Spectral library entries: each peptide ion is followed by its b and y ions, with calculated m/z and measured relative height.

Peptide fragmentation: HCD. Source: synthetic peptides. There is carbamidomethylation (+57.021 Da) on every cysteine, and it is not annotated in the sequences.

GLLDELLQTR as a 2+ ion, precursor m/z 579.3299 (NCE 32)
#1 171.113 396 b2
#2 175.119 141 y1
#3 276.167 146 y2
#4 284.197 95 b3
#5 404.225 207 y3
#6 517.309 422 y4
#7 630.393 449 y5
#8 759.436 323 y6
#9 874.463 999 y7
#10 987.547 375 y8

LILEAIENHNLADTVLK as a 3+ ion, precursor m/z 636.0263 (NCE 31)
#1 147.113 140 y1
#2 227.175 539 b2
#3 260.197 148 y2
#4 340.259 49 b3
#5 359.265 35 y3
#6 460.313 119 y4
#7 469.302 25 b4
#8 505.785 15 y9++
#9 562.807 70 y10++
#10 575.340 52 y5
#11 627.328 113 y11++
#12 646.377 58 y6
#13 666.370 19 b12++
#14 683.870 151 y12++
#15 719.388 405 y13++
#16 759.461 45 y7
#17 783.910 341 y14++
#18 840.452 999 y15++
#19 873.504 67 y8
#20 896.994 78 y16++
#21 1010.563 46 y9
#22 1124.606 47 y10
#23 1253.648 56 y11

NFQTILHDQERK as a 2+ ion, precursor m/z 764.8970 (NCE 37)
#1 147.113 89 y1
#2 262.119 348 b2
#3 303.214 222 y2
#4 390.177 364 b3
#5 406.704 141 y6++
#6 463.246 74 y7++
#7 491.225 287 b4
#8 560.315 542 y4
#9 570.312 114 y9++
#10 675.342 518 y5
#11 707.875 36 y11++
#12 812.401 852 y6
#13 925.485 999 y7
#14 1038.569 396 y8
#15 1139.617 699 y9
#16 1267.675 245 y10

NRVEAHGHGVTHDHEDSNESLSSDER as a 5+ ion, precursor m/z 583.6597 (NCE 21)
#1 297.130 113 y5++
#2 304.162 70 y2
#3 353.672 77 y6++
#4 397.188 68 y7++
#5 419.188 68 y3
#6 506.221 234 y4
#7 593.253 999 y5
#8 664.960 183 b18+++
#9 706.337 220 y6
#10 707.974 490 b19+++
#11 736.985 704 b20+++
#12 774.680 96 b21+++
#13 793.369 97 y7

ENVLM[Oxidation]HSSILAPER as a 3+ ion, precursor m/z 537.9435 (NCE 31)
#1 175.119 244 y1
#2 201.111 217 y3++
#3 236.629 47 y4++
#4 244.093 232 b2
#5 293.171 14 y5++
#6 304.162 46 y2
#7 343.161 54 b3
#8 401.214 999 y3
#9 457.705 15 b8++
#10 472.251 926 y4
#11 505.275 257 y9++
#12 514.247 7 b9++
#13 570.790 10 b10++
#14 578.793 209 y10++
#15 585.336 942 y5
#16 635.335 240 y11++
#17 684.869 153 y12++
#18 698.420 141 y6
#19 740.340 16 b6
#20 741.890 29 y13++
#21 785.452 193 y7
#22 827.372 10 b7
#23 872.484 237 y8
#24 914.404 37 b8
#25 1027.488 29 b9
#26 1156.578 8 y10

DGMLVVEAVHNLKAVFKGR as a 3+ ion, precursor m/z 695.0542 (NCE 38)
#1 173.056 72 b2
#2 175.119 229 y1
#3 232.140 121 y2
#4 304.096 999 b3
#5 360.235 69 y3
#6 403.256 28 y7++
#7 417.180 292 b4
#8 507.304 203 y4
#9 516.249 65 b5
#10 516.819 90 y9++
#11 585.349 588 y10++
#12 606.372 136 y5
#13 634.883 155 y11++
#14 670.401 247 y12++
#15 677.409 379 y6
#16 734.923 332 y13++
#17 784.457 584 y14++
#18 805.504 347 y7
#19 833.991 325 y15++
#20 862.464 53 b16++
#21 890.533 104 y16++
#22 918.588 260 y8
#23 1032.631 438 y9
#24 1169.690 325 y10
#25 1268.759 62 y11
#26 1339.796 21 y12

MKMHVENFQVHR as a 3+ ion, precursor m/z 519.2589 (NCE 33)
#1 156.593 73 y2++
#2 175.119 604 y1
#3 206.127 63 y3++
#4 260.143 153 b2
#5 264.625 22 b4++
#6 270.156 41 y4++
#7 312.178 565 y2
#8 314.159 32 b5++
#9 343.690 103 y5++
#10 378.680 67 b6++
#11 391.183 122 b3
#12 400.712 72 y6++
#13 411.246 999 y3
#14 435.702 136 b7++
#15 465.233 51 y7++
#16 509.236 158 b8++
#17 514.767 92 y8++
#18 528.242 211 b4
#19 539.305 728 y4
#20 573.265 70 b9++
#21 583.297 560 y9++
#22 627.311 128 b5
#23 648.817 401 y10++
#24 686.373 256 y5
#25 712.864 308 y11++
#26 756.353 87 b6
#27 800.416 303 y6
#28 870.396 157 b7
#29 929.459 371 y7
#30 1017.464 64 b8
#31 1028.527 288 y8
#32 1145.523 35 b9
#33 1165.586 43 y9
#34 1244.591 16 b10

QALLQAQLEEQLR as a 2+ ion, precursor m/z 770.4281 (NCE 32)
#1 175.119 98 y1
#2 200.103 358 b2
#3 288.203 56 y2
#4 313.187 676 b3
#5 416.262 110 y3
#6 426.271 132 b4
#7 545.304 210 y4
#8 554.330 45 b5
#9 557.796 20 y9++
#10 614.338 17 y10++
#11 625.367 30 b6
#12 670.880 3 y11++
#13 674.347 284 y5
#14 706.399 5 y12++
#15 753.425 49 b7
#16 787.431 358 y6
#17 866.509 5 b8
#18 915.489 430 y7
#19 986.527 999 y8
#20 1114.585 783 y9
#21 1124.595 3 b10
#22 1227.669 494 y10
#23 1252.653 3 b11
#24 1340.753 212 y11
#25 1411.790 25 y12

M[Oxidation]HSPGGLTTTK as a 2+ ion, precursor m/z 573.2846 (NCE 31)
#1 147.113 90 y1
#2 248.160 74 y2
#3 285.102 923 b2
#4 349.208 59 y3
#5 372.134 604 b3
#6 450.256 71 y4
#7 499.767 115 y10++
#8 677.383 45 y7
#9 696.313 32 b7
#10 774.436 999 y8
#11 861.468 801 y9
#12 998.527 51 y10
#13 999.456 29 b10

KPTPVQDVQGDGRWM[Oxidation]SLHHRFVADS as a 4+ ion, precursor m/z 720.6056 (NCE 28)
#1 106.050 166 y1
#2 221.077 140 y2
#3 226.155 558 b2
#4 326.195 41 b6++
#5 327.203 167 b3
#6 383.708 153 b7++
#7 416.209 147 y7++
#8 433.243 56 b8++
#9 484.738 260 y8++
#10 497.272 60 b9++
#11 523.324 97 b5
#12 572.279 523 y14+++
#13 651.382 64 b6
#14 672.315 174 y17+++
#15 683.671 114 b18+++
#16 689.857 141 b13++
#17 694.352 707 y6
#18 705.338 491 y18+++
#19 729.357 46 b19+++
#20 751.354 57 y12++
#21 766.409 621 b7
#22 786.366 129 y20+++
#23 819.389 53 y21+++
#24 829.404 45 y13++
#25 830.413 289 b21+++
#26 831.411 327 y7
#27 851.740 999 y22+++
#28 857.915 159 y14++
#29 863.436 65 b22+++
#30 865.478 104 b8
#31 885.422 339 y23+++
#32 887.115 77 b23+++
#33 899.931 97 b16++
#34 915.429 98 y15++
#35 917.773 349 y24+++
#36 925.458 231 b24+++
#37 943.939 352 y16++
#38 956.473 161 b17++
#39 968.470 161 y8
#40 1007.969 337 y17++
#41 1025.002 77 b18++
#42 1057.503 87 y18++
#43 1115.016 99 y19++
#44 1165.585 137 b11
#45 1179.046 109 y20++
#46 1228.580 54 y21++
#47 1277.106 90 y22++

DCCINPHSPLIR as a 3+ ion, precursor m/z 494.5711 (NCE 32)
#1 175.119 190 y1
#2 276.065 295 b2
#3 361.719 557 y6++
#4 410.245 794 y7++
#5 436.096 67 b3
#6 467.267 194 y8++
#7 498.340 630 y4
#8 523.809 139 y9++
#9 585.372 883 y5
#10 603.824 542 y10++
#11 722.431 269 y6
#12 819.484 999 y7
#13 933.526 308 y8

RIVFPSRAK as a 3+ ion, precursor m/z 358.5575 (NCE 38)
#1 147.113 56 y1
#2 218.150 66 y2
#3 270.192 707 b2
#4 279.672 65 y5++
#5 369.261 999 b3
#6 374.251 57 y3
#7 428.761 6 b7++
#8 461.283 425 y4
#9 464.280 4 b8++
#10 516.329 117 b4
#11 558.336 774 y5
#12 700.414 7 b6
#13 705.404 37 y6

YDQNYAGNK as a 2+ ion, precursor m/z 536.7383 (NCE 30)
#1 147.113 132 y1
#2 261.156 144 y2
#3 279.098 521 b2
#4 318.177 565 y3
#5 389.214 572 y4
#6 397.693 94 y7++
#7 407.156 148 b3
#8 521.199 126 b4
#9 552.278 424 y5
#10 666.321 630 y6
#11 684.262 57 b5
#12 794.379 646 y7
#13 909.406 999 y8